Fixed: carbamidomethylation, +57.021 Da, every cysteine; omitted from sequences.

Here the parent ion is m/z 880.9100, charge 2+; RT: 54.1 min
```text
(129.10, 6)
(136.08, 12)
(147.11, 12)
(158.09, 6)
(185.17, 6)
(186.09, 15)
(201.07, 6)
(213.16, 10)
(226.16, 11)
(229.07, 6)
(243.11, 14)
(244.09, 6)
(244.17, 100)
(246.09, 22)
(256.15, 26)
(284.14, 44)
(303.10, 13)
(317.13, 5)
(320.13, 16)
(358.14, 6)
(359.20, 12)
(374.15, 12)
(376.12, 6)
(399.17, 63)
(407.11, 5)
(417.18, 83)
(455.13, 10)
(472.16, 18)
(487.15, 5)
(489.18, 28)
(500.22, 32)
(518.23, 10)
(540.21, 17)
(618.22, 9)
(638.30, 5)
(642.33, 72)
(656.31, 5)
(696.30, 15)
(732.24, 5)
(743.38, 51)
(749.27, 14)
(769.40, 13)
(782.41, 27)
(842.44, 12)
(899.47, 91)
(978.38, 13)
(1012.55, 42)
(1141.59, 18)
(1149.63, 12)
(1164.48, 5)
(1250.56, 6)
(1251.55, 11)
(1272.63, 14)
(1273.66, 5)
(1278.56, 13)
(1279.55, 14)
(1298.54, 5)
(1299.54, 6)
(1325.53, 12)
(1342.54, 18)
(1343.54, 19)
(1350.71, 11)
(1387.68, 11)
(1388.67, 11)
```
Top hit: MNQDMEIGVTPWDPK - confident, 99%
Mods: none; Precursor error: +8.2 ppm; Matched intensity: 63%; Cleavages seen: 12 of 14; Observed mass: 1759.805 Da
Assignments:
  244.17 y2
  899.47 y8
  642.33 y5
  399.17 int(PWD)
  743.38 y6
  284.14 int(PW)
  1012.55 y9
  500.22 int(TPWD)
  489.18 b4
  256.15 int(PW-28)
  246.09 b2
  472.16 b4-17
  1141.59 y10
  243.11 int(NQ)
  1272.63 y11
  749.27 b6
  147.11 y1
  374.15 b3
  359.20 y3
  842.44 y7
  226.16 y2-18
  1388.67 y12 iso1
  1387.68 y12
  229.07 b2-17
  129.10 y1-18
  358.14 int(NQD)
  376.12 int(DME)
  244.09 int(QD)
  732.24 b6-17

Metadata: The sample was taken from Homo sapiens. Acquired with HCD fragmentation.